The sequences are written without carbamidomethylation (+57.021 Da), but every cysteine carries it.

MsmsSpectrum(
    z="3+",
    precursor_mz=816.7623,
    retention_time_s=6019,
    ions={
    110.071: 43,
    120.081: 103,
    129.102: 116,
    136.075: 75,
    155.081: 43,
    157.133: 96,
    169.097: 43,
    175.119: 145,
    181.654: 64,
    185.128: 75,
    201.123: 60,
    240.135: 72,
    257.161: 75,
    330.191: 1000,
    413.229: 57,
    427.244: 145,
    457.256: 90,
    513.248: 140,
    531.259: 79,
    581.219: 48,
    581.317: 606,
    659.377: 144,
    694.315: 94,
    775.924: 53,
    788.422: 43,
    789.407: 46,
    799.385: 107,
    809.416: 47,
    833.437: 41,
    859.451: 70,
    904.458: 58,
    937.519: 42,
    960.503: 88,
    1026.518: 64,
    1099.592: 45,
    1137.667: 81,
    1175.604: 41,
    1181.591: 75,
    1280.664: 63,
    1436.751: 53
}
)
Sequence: IAGGVDSALDIGVVDEKIDPAHTR
How sure: fairly confident, 90%
Close rivals: none found
Mods: none | Calculated monoisotopic mass: 2447.2656 Da | Precursor error: -0.2 ppm | Bond coverage: 9 of 23 | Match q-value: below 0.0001 | Organism: Mycobacterium tuberculosis | Observed mass: 2447.265 Da | Residues the ladder does not order: I1-A2, G3-I11, G12-V13, D15-E16, I18-D19, P20-A21, H22-T23
Ion assignments: 175.119 = y1; 413.229 = y3; 581.317 = y5; 809.416 = y7; 937.519 = y8; 1181.591 = y10; 1280.664 = y11; 1436.751 = y13; 185.128 = b2; 157.133 = a2; 110.071 = imm(H)
Probable second peptide in the scan: AAEHGDLPLSFSVTNIQPAAAGSATADVSVSGPK (4+), giving 694.315 = b7; 859.451 = y9; 904.458 = b9; 960.503 = y10

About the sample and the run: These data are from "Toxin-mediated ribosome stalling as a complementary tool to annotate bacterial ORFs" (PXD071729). The sample under study is from Mycobacterium tuberculosis H37Rv. Protease: trypsin. The peptides were measured on Orbitrap Eclipse.